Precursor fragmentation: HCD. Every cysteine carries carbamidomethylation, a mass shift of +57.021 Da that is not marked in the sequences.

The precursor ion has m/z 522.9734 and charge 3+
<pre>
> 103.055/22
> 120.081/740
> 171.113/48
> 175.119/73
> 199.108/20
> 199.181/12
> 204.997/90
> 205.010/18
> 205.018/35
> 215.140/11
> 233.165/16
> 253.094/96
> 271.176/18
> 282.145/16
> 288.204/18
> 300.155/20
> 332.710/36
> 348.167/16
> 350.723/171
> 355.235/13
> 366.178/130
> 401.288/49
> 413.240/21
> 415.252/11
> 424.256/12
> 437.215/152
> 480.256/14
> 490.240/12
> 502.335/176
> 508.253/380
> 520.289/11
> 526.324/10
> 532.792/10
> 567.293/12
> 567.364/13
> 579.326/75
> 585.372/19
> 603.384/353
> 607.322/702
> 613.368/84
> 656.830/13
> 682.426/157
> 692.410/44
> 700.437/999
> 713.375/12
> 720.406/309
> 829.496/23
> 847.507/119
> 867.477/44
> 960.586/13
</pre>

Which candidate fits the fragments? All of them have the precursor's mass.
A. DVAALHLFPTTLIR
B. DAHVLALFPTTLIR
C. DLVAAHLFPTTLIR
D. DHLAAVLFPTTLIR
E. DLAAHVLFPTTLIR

D; DHLAAVLFPTTLIR. Ion types: b and y; matched: 13 for A, 13 for B, 13 for C, 17 for D and 15 for E.

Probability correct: 99%
Assigned peaks: 120.081 = imm(F) | 171.113 = AV internal | 175.119 = y1 | 199.108 = PT internal | 215.140 = TL internal | 253.094 = b2 | 271.176 = y2-NH3 | 282.145 = PTT-H2O internal | 288.204 = y2 | 300.155 = PTT internal | 348.167 = b3-H2O | 350.723 = y6++ | 355.235 = LAAV internal | 366.178 = b3 | 401.288 = y3 | 413.240 = PTTL internal | 415.252 = y7-H2O++ | 424.256 = y7++ | 437.215 = b4 | 480.256 = a5 | 490.240 = b5-H2O | 502.335 = y4 | 508.253 = b5 | 526.324 = PTTLI internal | 579.326 = a6 | 585.372 = y5-H2O | 603.384 = y5 | 607.322 = b6 | 682.426 = y6-H2O | 692.410 = a7 | 700.437 = y6 | 720.406 = b7 | 829.496 = y7-H2O | 847.507 = y7 | 867.477 = b8 | 960.586 = y8